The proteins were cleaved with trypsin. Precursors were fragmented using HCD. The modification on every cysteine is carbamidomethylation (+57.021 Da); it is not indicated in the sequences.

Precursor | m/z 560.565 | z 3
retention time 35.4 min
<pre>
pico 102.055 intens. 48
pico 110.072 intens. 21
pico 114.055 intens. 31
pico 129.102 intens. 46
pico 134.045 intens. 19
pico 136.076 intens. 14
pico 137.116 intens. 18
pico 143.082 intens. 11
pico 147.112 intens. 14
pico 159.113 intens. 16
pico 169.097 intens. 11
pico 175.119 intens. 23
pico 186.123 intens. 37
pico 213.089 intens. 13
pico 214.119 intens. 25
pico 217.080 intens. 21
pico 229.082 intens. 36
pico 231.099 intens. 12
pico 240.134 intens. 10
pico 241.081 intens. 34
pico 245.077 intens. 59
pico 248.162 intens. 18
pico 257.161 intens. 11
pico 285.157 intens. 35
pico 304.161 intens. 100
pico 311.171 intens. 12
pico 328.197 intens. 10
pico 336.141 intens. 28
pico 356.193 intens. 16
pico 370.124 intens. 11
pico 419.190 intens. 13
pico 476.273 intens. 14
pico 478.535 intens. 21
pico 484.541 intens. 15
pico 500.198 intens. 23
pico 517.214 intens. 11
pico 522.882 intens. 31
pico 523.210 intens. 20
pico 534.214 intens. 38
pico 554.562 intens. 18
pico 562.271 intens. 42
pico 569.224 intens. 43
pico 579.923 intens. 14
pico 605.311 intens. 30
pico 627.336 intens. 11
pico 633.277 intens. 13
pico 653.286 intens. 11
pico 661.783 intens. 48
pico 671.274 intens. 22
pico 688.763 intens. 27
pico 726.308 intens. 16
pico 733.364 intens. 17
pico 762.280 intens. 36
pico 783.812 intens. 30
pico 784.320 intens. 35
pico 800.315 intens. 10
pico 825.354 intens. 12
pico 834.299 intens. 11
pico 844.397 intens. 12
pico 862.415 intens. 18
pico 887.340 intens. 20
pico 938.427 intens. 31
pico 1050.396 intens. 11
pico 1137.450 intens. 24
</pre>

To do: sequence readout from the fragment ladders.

Precursor at m/z 560.565 and 3+, hence neutral mass 1678.673 Da.

Stepping through the y ions from the C-terminus, beginning from water plus a proton (19.018):
y1 175.119: +156.101 = R
y2 304.161: +129.042 = E
y3 419.190: +115.029 = D
y4 534.214: +115.024 = D
y5 671.274: +137.060 = H
y6 800.315: +129.041 = E
y7 887.340: +87.025 = S
y8 1050.396: +163.056 = Y
What remains between the final y ion and the whole peptide (MH+)? 629.28 = a gap, left open

For the b series, read from the N-terminus and start from a proton (1.007):
b1 114.055: +113.048 = A with the terminal +42.01
b2 229.082: +115.027 = D

Between the cleavages of b 229.082 and y 1050.396, by the precursor mass: 401.21 = a gap, left open

These singly charged ions give only part of the sequence: (ac)-AD{401.21}YSEHDDER.

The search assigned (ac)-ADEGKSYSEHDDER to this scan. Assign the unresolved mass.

401.21: EGKS, 401.191 by calculation
Peptide mass: 1678.671 Da (calculated).

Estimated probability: 0.99
Marked peaks:
| m/z | ion |
|---|---|
| 102.055 | imm. E |
| 110.072 | imm. H |
| 114.055 | b1 |
| 136.076 | imm. Y |
| 175.119 | y1 |
| 229.082 | b2 |
| 304.161 | y2 |
| 336.141 | y5²⁺ |
| 419.190 | y3 |
| 484.541 | y12³⁺ |
| 522.882 | y13³⁺ |
| 534.214 | y4 |
| 554.562 | p-H2O³⁺ |
| 569.224 | y9²⁺ |
| 633.277 | y10²⁺ |
| 661.783 | y11²⁺ |
| 671.274 | y5 |
| 688.763 | b12²⁺ |
| 726.308 | y12²⁺ |
| 783.812 | y13²⁺ |
| 784.320 | y13²⁺ M+1 |
| 800.315 | y6 |
| 887.340 | y7 |
| 1050.396 | y8 |
| 1137.450 | y9 |